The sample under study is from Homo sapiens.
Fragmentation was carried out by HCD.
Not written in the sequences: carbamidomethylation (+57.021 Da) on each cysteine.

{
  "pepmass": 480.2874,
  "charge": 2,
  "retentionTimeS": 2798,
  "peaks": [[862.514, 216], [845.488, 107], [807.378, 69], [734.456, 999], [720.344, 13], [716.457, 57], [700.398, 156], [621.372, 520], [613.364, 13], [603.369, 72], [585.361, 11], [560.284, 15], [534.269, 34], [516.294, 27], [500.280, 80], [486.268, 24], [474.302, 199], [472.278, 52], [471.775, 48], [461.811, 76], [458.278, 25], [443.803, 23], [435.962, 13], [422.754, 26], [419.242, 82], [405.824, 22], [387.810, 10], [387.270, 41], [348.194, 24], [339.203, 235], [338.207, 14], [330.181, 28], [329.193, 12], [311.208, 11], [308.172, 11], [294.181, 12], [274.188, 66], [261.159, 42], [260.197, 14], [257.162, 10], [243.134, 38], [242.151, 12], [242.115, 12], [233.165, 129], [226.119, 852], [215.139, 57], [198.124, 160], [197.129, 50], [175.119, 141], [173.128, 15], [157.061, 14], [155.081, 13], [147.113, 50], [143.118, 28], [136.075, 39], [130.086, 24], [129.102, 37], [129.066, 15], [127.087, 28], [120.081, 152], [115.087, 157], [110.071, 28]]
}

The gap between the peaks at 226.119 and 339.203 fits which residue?
Subtraction gives 113.084, which matches the residue mass of leucine or isoleucine (L/I) (113.084).

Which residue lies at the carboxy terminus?
Arginine, R.

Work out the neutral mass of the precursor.
958.560 Da, from (m/z − 1.00728) × 2.

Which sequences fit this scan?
{"PQLFSIVR": "99%"}

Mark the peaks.
imm(F) 120.081
y1 175.119
a2 198.124
b2 226.119
internal-LF-CO 233.165
internal-QL 242.151
y2-NH3 257.162
internal-LF 261.159
y2 274.188
a3 311.208
internal-LFS-H2O 330.181
b3 339.203
internal-LFS 348.194
y3 387.270
y7-H2O²⁺ 422.754
a4 458.278
prec-NH3²⁺ 471.775
prec-NH3²⁺ iso1 472.278
y4 474.302
b4 486.268
y5 621.372
y6 734.456
y7-NH3 845.488
y7 862.514

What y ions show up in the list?
y1, y2, y3, y4, y5, y6 and y7.

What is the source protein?
Folliculin (FLCN, Q8NFG4), residues 115 to 122.

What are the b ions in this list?
b2, b3 and b4.

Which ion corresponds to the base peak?
The peak at m/z 734.456 comes from y6, that is, the last 6 residues (LFSIVR), charge 1+.